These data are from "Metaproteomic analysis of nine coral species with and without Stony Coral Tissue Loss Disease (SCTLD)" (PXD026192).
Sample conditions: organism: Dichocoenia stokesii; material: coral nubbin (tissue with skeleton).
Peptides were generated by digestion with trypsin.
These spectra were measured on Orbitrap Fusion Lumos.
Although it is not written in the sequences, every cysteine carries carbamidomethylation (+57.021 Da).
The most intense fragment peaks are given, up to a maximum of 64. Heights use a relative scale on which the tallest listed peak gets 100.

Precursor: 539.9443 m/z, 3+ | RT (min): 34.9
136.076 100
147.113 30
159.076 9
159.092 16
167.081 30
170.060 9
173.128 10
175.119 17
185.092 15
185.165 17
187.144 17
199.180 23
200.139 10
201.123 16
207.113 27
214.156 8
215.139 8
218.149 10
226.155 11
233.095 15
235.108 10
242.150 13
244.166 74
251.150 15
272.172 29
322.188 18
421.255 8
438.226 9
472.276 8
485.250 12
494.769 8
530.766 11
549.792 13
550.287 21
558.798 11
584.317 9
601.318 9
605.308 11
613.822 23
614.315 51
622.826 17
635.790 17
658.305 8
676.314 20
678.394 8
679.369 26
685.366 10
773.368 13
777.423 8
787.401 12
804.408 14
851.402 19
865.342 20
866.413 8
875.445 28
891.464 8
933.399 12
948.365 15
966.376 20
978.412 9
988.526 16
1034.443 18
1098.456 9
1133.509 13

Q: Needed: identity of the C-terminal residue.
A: K = lysine.

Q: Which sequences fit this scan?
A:
1. EMIQQIAKEEEAAK | 99%

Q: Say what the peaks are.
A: {"147.113": "y1+", "218.149": "y2+", "676.314": "y6+", "804.408": "y7+", "875.445": "y8+", "438.226": "y8++", "988.526": "y9+", "494.769": "y9++", "558.798": "y10++", "622.826": "y11++", "679.369": "y12++", "200.139": "y2-H2O+", "201.123": "y2-NH3+", "658.305": "y6-H2O+", "549.792": "y10-H2O++", "550.287": "y10-NH3++", "613.822": "y11-H2O++", "614.315": "y11-NH3++", "233.095": "a2+"}

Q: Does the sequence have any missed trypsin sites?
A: It contains 1, located after K8.